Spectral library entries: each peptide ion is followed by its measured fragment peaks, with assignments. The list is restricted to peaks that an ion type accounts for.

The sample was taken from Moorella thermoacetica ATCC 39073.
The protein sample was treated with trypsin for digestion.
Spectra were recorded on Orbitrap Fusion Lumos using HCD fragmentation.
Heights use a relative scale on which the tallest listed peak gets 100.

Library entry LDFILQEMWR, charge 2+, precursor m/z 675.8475
120.081	41 = immonium F
158.093	2 = y1-NH3+
159.091	2 = immonium W
175.119	10 = y1+
199.181	12 = int IL-CO
201.124	8 = a2+
227.176	6 = int IL
229.118	22 = b2+
233.165	17 = int FI-CO
235.108	3 = int DF-CO
242.150	3 = int LQ
261.159	6 = int FI
263.103	4 = int DF
344.170	4 = y2-NH3+
348.193	2 = a3+
358.176	2 = b3-H2O+
361.199	7 = y2+
371.191	3 = int LQE
374.243	3 = int FIL
376.187	34 = b3+
461.277	6 = a4+
475.213	2 = y3-NH3+
489.271	7 = b4+
492.238	12 = y3+
603.267	2 = y4-H2O+
621.282	19 = y4+
731.331	4 = y5-H2O+
732.315	7 = y5-NH3+
749.341	49 = y5+
844.413	2 = y6-H2O+
845.397	3 = y6-NH3+
862.424	100 = y6+
975.508	32 = y7+
1122.578	21 = y8+
1237.607	14 = y9+
Conf.: 99%